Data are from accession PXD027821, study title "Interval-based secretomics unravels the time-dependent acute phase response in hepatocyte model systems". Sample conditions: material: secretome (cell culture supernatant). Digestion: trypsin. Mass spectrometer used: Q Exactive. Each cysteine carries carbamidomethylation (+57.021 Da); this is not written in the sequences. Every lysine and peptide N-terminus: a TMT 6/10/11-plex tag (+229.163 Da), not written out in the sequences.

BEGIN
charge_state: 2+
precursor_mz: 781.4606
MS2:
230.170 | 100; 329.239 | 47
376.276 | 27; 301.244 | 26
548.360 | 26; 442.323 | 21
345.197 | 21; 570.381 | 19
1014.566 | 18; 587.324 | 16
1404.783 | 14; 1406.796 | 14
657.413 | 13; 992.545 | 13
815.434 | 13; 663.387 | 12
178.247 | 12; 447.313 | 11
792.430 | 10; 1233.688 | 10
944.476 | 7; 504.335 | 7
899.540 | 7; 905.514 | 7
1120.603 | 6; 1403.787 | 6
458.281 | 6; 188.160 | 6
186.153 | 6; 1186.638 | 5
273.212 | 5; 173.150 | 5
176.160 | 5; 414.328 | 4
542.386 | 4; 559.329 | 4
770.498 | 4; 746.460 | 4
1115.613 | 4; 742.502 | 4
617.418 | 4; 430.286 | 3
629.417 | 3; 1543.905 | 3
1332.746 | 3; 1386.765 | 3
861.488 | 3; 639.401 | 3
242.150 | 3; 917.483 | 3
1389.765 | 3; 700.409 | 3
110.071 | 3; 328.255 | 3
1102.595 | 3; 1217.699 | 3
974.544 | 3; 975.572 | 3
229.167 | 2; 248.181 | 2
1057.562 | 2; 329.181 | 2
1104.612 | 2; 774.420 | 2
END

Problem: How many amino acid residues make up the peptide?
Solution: 10 residues long.

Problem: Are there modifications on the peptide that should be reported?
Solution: The answer is no.

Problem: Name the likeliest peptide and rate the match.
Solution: VIQSLEDTAK, probability 0.99

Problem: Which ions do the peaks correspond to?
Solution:
mz,ion
376.276,y1
447.313,y2
548.360,y3
663.387,y4
792.430,y5
905.514,y6
992.545,y7
1120.603,y8
1233.688,y9
329.239,b1
442.323,b2
570.381,b3
657.413,b4
770.498,b5
899.540,b6
1014.566,b7
1115.613,b8
430.286,y2-NH3
774.420,y5-H2O
974.544,y7-H2O
1102.595,y8-H2O
639.401,b4-H2O
301.244,a1
414.328,a2
542.386,a3
629.417,a4
742.502,a5
242.150,internal-IQ
329.181,internal-IQS
230.170,tag ion

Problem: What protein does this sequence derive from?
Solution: TBC1 domain family member 9B (TBC1D9B, Q66K14), residues 793 to 802.

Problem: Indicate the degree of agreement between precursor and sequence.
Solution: m/z calculated: 781.4637. Resulting error: -4.0 ppm.